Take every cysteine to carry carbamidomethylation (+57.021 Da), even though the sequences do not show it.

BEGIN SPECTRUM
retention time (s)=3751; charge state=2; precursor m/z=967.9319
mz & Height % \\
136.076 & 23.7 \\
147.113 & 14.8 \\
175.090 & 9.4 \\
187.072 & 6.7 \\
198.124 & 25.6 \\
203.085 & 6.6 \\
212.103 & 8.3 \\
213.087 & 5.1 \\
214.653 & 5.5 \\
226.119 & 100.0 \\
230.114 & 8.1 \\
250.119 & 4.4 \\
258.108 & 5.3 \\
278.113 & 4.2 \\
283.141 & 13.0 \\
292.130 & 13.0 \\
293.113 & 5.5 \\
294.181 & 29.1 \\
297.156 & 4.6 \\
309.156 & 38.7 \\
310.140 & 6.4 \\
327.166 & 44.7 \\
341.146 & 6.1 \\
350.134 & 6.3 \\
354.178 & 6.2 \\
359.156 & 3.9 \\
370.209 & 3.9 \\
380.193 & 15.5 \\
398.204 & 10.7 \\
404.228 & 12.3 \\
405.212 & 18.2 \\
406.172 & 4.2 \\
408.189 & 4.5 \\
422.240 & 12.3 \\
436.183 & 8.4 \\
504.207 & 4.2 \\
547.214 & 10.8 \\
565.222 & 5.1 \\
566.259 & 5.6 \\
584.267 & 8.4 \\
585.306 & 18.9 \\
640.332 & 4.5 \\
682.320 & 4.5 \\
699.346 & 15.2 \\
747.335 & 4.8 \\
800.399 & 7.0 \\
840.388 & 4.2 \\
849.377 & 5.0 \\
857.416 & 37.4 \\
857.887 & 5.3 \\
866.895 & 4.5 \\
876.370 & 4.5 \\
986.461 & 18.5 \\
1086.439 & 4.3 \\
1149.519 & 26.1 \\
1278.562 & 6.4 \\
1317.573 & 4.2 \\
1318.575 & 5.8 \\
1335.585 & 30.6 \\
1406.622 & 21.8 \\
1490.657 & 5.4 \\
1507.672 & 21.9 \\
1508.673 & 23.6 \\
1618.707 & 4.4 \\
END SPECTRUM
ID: MAPQTAGEYEGTNYQFK [99%]
Modifications: none | Chemical formula: C85H123N21O29S | Matched intensity: 87% | Bond coverage: 14 of 16 | Neutral mass: 1933.849 Da
Ions assigned:
y1 147.113
y2 294.181
y3 422.240
y4 585.306
y5 699.346
y6 800.399
y7 857.416
y8 986.461
y9 1149.519
y10 1278.562
y11 1335.585
y12 1406.622
y13 1507.672
y15(2+) 866.895
b2 203.085
y3-H2O 404.228
y3-NH3 405.212
y5-NH3 682.320
y7-NH3 840.388
y9-H2O(2+) 566.259
y11-H2O 1317.573
y13-NH3 1490.657
y14-NH3 1618.707
y15-H2O(2+) 857.887
a2 175.090
internal GE 187.072
internal PQ-CO 198.124
internal QT-H2O 212.103
internal PQ 226.119
internal QT 230.114
internal NY-CO 250.119
internal AGE 258.108
internal NY 278.113
internal YQ 292.130
internal EY 293.113
internal APQ 297.156
internal PQT-H2O 309.156
internal PQT 327.166
internal GEY 350.134
internal TAGE 359.156
internal APQT 398.204
internal NYQ 406.172
internal GTNY 436.183
internal PQTAGE 584.267
imm(Y) 136.076
y11-H2O M+1 1318.575
y13 M+1 1508.673

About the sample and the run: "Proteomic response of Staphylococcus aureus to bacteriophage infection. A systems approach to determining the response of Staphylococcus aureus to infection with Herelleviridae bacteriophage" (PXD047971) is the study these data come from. The sample was prepared from Staphylococcus aureus. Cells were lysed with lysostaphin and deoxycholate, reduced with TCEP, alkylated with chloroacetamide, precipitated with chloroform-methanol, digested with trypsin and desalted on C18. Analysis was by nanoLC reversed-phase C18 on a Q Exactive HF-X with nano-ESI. Sample details: strain: SA191REV (sequence type 239); material: cells; medium: LB. The peptides come from proteins digested with trypsin.